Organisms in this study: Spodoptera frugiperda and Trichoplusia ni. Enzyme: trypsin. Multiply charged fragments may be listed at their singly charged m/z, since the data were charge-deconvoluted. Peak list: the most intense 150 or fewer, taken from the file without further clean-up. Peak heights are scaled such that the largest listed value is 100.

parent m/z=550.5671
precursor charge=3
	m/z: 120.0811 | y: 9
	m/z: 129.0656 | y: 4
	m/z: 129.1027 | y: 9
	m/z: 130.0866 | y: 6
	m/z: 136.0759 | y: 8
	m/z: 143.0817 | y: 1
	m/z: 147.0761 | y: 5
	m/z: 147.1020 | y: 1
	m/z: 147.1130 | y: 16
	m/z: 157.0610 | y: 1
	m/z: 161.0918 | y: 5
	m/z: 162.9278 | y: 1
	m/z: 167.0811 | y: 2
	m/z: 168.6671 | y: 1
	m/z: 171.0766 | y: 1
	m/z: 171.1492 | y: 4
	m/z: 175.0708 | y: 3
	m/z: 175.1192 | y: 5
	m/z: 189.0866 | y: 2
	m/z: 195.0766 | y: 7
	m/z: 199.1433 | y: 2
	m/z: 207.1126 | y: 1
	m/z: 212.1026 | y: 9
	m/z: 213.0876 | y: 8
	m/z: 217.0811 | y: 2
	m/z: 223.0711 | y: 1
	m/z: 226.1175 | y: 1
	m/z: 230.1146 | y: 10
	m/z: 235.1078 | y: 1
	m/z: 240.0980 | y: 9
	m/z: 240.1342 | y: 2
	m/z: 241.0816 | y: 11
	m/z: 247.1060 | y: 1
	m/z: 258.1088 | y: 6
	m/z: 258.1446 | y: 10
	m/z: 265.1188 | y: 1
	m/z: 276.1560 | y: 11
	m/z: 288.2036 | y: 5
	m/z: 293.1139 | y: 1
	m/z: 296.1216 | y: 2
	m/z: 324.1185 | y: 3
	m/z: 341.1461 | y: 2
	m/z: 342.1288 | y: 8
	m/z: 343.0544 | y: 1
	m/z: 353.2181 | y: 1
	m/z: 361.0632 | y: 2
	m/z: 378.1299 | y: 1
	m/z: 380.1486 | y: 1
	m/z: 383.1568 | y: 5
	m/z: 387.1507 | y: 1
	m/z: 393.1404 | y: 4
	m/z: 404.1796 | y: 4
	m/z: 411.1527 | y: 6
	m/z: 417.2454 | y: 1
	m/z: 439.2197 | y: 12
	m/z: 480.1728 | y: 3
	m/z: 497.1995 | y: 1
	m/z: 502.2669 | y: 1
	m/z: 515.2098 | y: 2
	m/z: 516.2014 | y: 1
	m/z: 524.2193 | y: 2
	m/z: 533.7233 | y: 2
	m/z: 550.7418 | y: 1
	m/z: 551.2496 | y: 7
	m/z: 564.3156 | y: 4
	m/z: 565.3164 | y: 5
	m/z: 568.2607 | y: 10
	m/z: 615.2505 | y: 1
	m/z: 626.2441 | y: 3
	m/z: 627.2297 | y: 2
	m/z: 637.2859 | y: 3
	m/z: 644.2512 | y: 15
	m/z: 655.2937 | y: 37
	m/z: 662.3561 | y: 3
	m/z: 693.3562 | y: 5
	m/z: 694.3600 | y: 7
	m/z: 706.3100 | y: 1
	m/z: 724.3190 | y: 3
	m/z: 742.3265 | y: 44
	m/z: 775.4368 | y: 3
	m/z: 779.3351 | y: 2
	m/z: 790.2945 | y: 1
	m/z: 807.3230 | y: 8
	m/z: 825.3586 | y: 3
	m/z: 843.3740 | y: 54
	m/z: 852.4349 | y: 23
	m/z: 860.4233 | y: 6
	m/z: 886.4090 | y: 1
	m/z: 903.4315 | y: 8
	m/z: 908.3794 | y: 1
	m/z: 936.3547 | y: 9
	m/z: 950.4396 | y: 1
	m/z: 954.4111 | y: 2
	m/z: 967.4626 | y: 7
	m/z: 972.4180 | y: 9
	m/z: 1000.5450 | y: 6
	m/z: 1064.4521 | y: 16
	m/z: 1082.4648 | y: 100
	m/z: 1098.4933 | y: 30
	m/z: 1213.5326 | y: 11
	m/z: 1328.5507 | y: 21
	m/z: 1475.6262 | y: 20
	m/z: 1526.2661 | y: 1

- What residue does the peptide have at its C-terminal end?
  The residue is arginine (R).

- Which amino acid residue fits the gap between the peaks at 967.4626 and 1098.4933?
  Measured gap 131.0307 versus residue mass 131.0405: a match to methionine (M).

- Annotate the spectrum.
  175.1192: y1 +R, 565.3164: y4 +SFR, 852.4349: y7 +EGT, 967.4626: y8 +N[Deamidated], 1098.4933: y9 +M, 1213.5326: y10 +D, 1328.5507: y11 +D, 1475.6262: y12 +F, 175.0708: b2 +SS, 950.4396: y8-NH3, 157.0610: b2-H2O, 147.0761: a2, 120.0811: F immonium

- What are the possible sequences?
  SSFDDMN[Deamidated]EGTSFRR [99%]

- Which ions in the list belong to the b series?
  b2.

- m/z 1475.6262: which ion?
  m/z 1475.6262 corresponds to y12, i.e. the last 12 residues (FDDMNEGTSFRR), charge 1+.

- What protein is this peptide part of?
  2-oxoglutarate dehydrogenase, mitochondrial (LOC113495459, A0A7E5VP95, Trichoplusia ni), residues 880 to 893.

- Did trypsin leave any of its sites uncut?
  The sequence shows 1: after R13.